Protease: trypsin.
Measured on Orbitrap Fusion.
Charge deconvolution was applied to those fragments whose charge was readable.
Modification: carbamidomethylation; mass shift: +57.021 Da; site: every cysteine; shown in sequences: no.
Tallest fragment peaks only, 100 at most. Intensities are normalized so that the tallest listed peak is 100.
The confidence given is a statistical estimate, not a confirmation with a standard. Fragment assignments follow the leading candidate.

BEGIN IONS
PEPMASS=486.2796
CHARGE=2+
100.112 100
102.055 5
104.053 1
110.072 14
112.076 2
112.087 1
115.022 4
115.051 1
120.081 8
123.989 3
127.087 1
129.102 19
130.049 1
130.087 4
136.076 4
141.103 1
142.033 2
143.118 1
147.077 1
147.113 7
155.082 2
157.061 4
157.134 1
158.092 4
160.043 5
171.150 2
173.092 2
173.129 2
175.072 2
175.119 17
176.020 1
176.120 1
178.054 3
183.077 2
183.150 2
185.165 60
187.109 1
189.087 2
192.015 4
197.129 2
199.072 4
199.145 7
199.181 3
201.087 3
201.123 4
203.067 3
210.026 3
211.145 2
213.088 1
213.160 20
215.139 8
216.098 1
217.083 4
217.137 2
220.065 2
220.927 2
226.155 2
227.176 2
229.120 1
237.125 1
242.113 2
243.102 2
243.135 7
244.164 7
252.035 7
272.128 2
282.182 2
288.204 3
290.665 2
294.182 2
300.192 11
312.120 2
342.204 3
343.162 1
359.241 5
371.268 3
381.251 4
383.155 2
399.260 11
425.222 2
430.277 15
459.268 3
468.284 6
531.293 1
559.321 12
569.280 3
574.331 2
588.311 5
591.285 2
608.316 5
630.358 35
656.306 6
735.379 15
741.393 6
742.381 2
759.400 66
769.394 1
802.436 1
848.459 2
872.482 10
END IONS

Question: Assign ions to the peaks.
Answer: 102.055: immonium E, 112.087: immonium R-NH3, 158.092: y1-NH3, 175.119: y1, 185.165: a2, 213.160: b2, 288.204: y2, 342.204: b3, 343.162: int AEAA, 359.241: y3, 430.277: y4, 559.321: y5, 630.358: y6, 741.393: y7-H2O, 742.381: y7-NH3, 759.400: y7, 872.482: y8

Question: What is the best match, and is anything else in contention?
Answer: {"VLEAEAALR": "very strong, 99%"}

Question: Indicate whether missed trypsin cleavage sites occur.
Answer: The peptide contains none.

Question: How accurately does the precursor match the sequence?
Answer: The theoretical value, m/z 486.2796, yields a relative error of -0.1 ppm.

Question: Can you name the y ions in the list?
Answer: y1, y2, y3, y4, y5, y6, y7 and y8.

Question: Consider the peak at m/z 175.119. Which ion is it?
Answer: m/z 175.119 is identified as y1, representing the last residue (R), charge 1+.